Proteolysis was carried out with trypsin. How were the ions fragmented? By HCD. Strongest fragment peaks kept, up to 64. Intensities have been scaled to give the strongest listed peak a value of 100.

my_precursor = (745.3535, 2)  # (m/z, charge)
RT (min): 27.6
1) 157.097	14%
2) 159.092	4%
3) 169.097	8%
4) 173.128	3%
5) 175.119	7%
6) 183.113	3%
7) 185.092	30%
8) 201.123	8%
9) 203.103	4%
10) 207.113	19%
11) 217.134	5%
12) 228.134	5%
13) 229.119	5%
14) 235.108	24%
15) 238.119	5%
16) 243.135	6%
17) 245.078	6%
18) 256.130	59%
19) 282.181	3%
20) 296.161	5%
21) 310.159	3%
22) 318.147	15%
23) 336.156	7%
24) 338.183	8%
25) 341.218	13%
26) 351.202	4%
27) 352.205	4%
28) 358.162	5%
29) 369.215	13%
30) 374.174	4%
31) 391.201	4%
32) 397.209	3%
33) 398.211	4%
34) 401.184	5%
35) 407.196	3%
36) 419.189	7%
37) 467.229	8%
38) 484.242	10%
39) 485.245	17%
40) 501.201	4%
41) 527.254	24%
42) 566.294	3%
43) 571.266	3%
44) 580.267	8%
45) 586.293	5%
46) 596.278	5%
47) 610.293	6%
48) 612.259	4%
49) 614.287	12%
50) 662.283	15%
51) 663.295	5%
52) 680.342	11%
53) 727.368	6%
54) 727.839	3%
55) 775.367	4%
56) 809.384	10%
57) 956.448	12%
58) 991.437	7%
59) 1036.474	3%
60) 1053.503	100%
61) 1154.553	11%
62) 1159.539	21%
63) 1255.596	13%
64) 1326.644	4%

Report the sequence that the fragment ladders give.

Taking the precursor at m/z 745.3535 with its charge of 2+, we get a neutral mass of 1488.692 Da.

The y ions, taken from the C-terminus, build up from water plus a proton (19.018):
y1 175.119: +156.101 = R
y2 338.183: +163.064 = Y
y3 467.229: +129.046 = E
y4 566.294: +99.065 = V
y5 680.342: +114.048 = N
y6 809.384: +129.042 = E
y7 956.448: +147.064 = F
y8 1053.503: +97.055 = P
y9 1154.553: +101.050 = T
y10 1255.596: +101.043 = T
y11 1326.644: +71.048 = A
Intact peptide (MH+) less the final y ion: 163.06 = Y

From the N-terminus, the b series, with one proton (1.007) as its origin:
b2 235.108: +234.101 = perhaps A + Y, or F + S, or H + P (order unknown)
b3 336.156: +101.048 = T

The peptide YATTPFENVEYR is the match, with a theoretical mass of 1488.689 Da.

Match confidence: very high
Assigned peaks:
175.119 y1
338.183 y2
467.229 y3
566.294 y4
680.342 y5
809.384 y6
956.448 y7
1053.503 y8
527.254 y8++
1154.553 y9
1255.596 y10
1326.644 y11
235.108 b2
336.156 b3
1036.474 y8-NH3
318.147 b3-H2O
419.189 b4-H2O
207.113 a2
185.092 internal-TT-H2O
201.123 internal-VE-CO
203.103 internal-TT
229.119 internal-VE
374.174 internal-PFE